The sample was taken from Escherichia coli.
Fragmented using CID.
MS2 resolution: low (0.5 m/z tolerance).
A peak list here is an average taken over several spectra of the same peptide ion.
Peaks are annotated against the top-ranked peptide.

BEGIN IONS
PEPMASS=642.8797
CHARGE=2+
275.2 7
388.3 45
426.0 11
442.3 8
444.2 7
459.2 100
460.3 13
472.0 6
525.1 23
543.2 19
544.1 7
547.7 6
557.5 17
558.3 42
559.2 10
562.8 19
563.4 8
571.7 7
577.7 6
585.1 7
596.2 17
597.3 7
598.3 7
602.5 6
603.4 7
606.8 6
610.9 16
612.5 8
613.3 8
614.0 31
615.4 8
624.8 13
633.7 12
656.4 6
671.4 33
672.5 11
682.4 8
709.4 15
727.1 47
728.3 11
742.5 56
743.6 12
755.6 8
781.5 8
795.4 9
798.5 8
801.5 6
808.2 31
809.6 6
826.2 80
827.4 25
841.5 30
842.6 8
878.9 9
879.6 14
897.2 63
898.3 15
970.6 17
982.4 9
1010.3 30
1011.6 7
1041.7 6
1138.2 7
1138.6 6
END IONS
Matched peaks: [(275.2, "y2 +QK"), (388.3, "y3 +I"), (459.2, "y4 +A"), (558.3, "y5 +V"), (671.4, "y6 +I"), (742.5, "y7 +A"), (841.5, "y8 +V"), (970.6, "y9 +E"), (1041.7, "y10 +A"), (571.7, "y11^2+ +T"), (444.2, "b5"), (543.2, "b6 +V"), (614.0, "b7 +A"), (727.1, "b8 +I"), (826.2, "b9 +V"), (897.2, "b10 +A"), (1010.3, "b11 +I"), (1138.6, "b12 +Q"), (426.0, "b5-18"), (525.1, "b6-18"), (596.2, "b7-18"), (709.4, "b8-18"), (633.7, "precursor-18^2+"), (460.3, "y4 13C"), (544.1, "b6 13C"), (559.2, "y5 13C"), (597.3, "b7-18 13C"), (672.5, "y6 13C"), (743.6, "y7 13C"), (842.6, "y8 13C"), (898.3, "b10 13C")]
Peptide: AATAEVAIVAIQK
Probability correct: 99%
Other possibilities: none
PTMs: none
Elemental formula: C57H101N15O18
Organism: Escherichia coli
Stretches of unproven order: none